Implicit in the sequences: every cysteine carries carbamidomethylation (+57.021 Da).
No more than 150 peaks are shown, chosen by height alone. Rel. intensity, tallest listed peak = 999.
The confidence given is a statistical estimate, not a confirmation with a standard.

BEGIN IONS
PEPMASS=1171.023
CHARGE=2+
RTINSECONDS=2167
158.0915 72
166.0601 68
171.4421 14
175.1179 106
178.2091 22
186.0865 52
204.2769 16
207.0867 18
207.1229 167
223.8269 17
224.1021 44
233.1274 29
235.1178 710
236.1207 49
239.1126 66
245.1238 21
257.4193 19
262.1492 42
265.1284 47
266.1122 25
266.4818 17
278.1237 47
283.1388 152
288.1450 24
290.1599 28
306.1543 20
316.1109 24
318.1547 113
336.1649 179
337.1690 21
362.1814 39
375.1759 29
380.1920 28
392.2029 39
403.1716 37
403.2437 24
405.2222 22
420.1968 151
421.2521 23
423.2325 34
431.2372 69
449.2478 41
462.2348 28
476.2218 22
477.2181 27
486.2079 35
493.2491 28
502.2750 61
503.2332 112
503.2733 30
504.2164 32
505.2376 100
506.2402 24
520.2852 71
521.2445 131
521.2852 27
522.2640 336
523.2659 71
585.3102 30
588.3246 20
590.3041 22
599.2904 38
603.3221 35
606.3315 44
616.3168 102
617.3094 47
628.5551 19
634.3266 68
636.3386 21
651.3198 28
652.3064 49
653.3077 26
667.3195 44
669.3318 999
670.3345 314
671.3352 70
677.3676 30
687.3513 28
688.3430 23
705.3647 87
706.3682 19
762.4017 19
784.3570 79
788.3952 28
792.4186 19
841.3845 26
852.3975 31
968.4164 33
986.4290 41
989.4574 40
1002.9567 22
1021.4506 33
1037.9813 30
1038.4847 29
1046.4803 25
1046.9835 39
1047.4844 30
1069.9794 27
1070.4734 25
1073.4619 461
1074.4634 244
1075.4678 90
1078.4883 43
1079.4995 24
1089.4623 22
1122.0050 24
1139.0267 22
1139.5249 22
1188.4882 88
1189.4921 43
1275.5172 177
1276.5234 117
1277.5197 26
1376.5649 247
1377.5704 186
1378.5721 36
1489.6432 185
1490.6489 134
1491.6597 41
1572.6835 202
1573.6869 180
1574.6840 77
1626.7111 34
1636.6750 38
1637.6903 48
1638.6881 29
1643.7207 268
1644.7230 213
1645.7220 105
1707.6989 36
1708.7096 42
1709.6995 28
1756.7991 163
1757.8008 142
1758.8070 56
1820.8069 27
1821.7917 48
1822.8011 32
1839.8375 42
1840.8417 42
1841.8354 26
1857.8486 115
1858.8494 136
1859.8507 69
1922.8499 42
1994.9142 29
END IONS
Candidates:
#1 NAPHTLAM[Oxidation]LTSDSW[Oxidation]DFPYSR - 90%
Monoisotopic mass: 2340.0481 Da | Matched intensity: 85% | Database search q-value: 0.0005 | Precursor neutral mass: 2340.031 Da | Order not fixed by the main ion series: N1-A2, P17-Y18
Fragment matches: 175.1179 y1; 262.1492 y2; 522.2640 y4; 669.3318 y5; 784.3570 y6; 986.4290 y7; 1073.4619 y8; 1188.4882 y9; 1275.5172 y10; 1376.5649 y11; 1489.6432 y12; 1636.6750 y13; 1820.8069 y15; 1078.4883 y18(2+); 186.0865 b2; 283.1388 b3; 420.1968 b4; 521.2445 b5; 634.3266 b6; 705.3647 b7; 852.3975 b8; 245.1238 y2-17; 505.2376 y4-17; 651.3198 y5-18; 652.3064 y5-17; 968.4164 y7-18; 1572.6835 y13-64; 1643.7207 y14-64; 1756.7991 y15-64; 1857.8486 y16-64; 1994.9142 y17-64; 1021.4506 y17-17(2+); 1046.4803 y18-64(2+); 1069.9794 y18-17(2+); 265.1284 b3-18; 266.1122 b3-17; 403.1716 b4-17; 503.2332 b5-18; 504.2164 b5-17; 616.3168 b6-18; 687.3513 b7-18; 688.3430 b7-17; 788.3952 b8-64; 158.0915 a2; 392.2029 a4; 493.2491 a5; 606.3315 a6; 677.3676 a7; 1139.0267 p-64(2+); 207.1229 internal PH-28; 235.1178 internal PH; 239.1126 internal HT; 306.1543 internal APH; 318.1547 internal PHT-18; 336.1649 internal PHT; 423.2325 internal HTLA; 449.2478 internal PHTL; 520.2852 internal PHTLA; 667.3195 internal PHTLAM[Oxidation]; 236.1207 internal PH iso1; 337.1690 internal PHT iso1; 506.2402 y4-17 iso1; 521.2852 internal PHTLA iso1; 523.2659 y4 iso1; 653.3077 y5-17 iso1; 670.3345 y5 iso1; 671.3352 y5 iso2; 706.3682 b7 iso1; 1046.9835 y18-64(2+) iso1; 1047.4844 y18-64(2+) iso2; 1070.4734 y18-17(2+) iso1; 1074.4634 y8 iso1; 1075.4678 y8 iso2; 1139.5249 p-64(2+) iso1; 1189.4921 y9 iso1; 1276.5234 y10 iso1; 1277.5197 y10 iso2; 1377.5704 y11 iso1; 1378.5721 y11 iso2; 1490.6489 y12 iso1; 1491.6597 y12 iso2; 1573.6869 y13-64 iso1; 1574.6840 y13-64 iso2; 1637.6903 y13 iso1; 1638.6881 y13 iso2; 1644.7230 y14-64 iso1; 1645.7220 y14-64 iso2; 1757.8008 y15-64 iso1; 1758.8070 y15-64 iso2; 1858.8494 y16-64 iso1; 1859.8507 y16-64 iso2

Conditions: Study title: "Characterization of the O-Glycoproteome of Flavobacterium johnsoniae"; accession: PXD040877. Source species: Flavobacterium johnsoniae UW101. The sample: strain: UW101; material: soluble fraction; extract: SDS-PAGE gel bands, trypsin digest. Proteolytic enzyme: trypsin. What were the spectra measured on? Orbitrap Fusion Lumos.